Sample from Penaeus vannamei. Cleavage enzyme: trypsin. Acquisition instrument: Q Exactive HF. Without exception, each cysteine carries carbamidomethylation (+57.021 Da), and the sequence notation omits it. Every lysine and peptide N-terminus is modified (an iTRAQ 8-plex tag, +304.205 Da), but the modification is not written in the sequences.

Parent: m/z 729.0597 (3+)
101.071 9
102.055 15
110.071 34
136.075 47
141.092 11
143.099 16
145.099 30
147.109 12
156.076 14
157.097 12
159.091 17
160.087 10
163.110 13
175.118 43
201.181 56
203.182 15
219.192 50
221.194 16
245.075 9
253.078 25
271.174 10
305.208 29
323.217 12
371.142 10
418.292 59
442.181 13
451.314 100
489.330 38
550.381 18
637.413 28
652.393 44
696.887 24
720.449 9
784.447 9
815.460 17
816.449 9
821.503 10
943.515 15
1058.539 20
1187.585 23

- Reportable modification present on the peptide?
  Yes, as follows: oxidation on M10.

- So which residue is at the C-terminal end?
  Lysine, written K.

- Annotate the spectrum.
  101.07 = imm(Q); 102.06 = imm(E); 136.08 = imm(Y); 245.08 = DE internal; 305.21 = tag ion; 418.29 = b1; 451.31 = y1; 489.33 = b2; 550.38 = y2; 637.41 = y3; 652.39 = b3; 720.45 = y4-CH4SO; 784.45 = y4; 815.46 = b4; 821.50 = y5-CH4SO; 943.52 = b5; 1058.54 = b6; 1187.59 = b7

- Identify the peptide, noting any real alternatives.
  * LAYYQDELTM(ox)SVK (prob. 99%)

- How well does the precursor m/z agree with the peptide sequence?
  Against the calculated m/z of 729.0605, the error is -1.1 ppm.

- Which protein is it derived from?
  Alpha glucosidase (glu, Q9NFY8), residues 838 to 850; it is shared, with other genes numbering 1.

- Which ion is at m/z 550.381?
  At m/z 550.381 the ion is y2, which denotes the last 2 residues (VK), charge 1+.

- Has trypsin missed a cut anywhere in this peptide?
  Count: 0.